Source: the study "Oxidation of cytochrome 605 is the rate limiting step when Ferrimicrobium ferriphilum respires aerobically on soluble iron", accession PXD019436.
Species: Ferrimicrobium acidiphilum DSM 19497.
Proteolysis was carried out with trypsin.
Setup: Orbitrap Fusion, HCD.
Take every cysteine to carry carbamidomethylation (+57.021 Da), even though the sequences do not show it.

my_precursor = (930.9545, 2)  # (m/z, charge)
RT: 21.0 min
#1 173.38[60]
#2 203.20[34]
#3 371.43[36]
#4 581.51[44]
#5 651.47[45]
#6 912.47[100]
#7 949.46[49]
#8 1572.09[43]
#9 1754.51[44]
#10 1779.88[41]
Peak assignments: 912.47 y8; 949.46 b10
Best match: APAQTGQASHPPMTPVDR - 60%; alternatively another sequence or form - 40%